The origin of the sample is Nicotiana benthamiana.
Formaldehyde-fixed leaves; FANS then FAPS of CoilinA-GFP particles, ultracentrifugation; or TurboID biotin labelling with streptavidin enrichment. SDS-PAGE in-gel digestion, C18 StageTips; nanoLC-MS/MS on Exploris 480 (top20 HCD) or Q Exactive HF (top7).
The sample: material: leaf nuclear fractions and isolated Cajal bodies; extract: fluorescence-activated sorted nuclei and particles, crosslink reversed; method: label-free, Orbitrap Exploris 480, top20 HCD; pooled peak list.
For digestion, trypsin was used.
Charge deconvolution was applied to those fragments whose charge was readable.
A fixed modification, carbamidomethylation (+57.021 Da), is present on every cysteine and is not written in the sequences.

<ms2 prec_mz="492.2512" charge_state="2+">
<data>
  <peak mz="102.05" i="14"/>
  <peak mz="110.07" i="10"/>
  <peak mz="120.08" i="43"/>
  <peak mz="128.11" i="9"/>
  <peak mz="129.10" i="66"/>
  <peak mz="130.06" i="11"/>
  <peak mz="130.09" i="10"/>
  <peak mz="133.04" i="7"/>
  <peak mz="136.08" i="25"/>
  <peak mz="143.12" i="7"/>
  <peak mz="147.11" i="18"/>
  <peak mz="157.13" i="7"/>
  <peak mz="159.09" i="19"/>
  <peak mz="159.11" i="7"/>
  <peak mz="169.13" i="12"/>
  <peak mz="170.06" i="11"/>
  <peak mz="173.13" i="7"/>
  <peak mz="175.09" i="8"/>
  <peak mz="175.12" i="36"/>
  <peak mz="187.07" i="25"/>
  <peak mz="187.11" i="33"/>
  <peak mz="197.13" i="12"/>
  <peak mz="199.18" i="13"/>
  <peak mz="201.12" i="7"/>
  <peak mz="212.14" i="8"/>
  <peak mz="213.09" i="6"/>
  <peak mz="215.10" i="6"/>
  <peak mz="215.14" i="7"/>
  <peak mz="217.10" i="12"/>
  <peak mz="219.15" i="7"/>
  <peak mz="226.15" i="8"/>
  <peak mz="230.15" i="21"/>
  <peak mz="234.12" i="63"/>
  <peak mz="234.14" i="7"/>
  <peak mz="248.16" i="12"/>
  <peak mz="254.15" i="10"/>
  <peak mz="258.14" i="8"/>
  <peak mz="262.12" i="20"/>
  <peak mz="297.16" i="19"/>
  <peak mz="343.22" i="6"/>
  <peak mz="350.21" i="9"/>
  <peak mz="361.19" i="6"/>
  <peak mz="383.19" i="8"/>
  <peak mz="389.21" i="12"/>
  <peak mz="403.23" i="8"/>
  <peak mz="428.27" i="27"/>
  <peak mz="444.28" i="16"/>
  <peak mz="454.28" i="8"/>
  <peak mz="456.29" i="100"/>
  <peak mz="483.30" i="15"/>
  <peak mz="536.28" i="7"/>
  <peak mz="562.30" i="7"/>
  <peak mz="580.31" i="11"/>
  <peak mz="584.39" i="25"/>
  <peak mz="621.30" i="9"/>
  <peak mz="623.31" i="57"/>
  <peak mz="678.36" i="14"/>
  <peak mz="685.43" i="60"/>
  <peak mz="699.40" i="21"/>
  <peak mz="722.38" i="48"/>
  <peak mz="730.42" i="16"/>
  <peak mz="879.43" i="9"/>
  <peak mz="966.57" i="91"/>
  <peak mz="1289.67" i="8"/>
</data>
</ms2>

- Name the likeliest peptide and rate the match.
  #1 NFVSFNQK (very strong, 99%)

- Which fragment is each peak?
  [(120.08, "immonium F"), (129.10, "y1-H2O+"), (130.09, "y1-NH3+"), (147.11, "y1+"), (234.12, "a2+"), (258.14, "y2-NH3+"), (262.12, "b2+"), (361.19, "b3+"), (389.21, "y3+"), (536.28, "y4+"), (623.31, "y5+"), (722.38, "y6+")]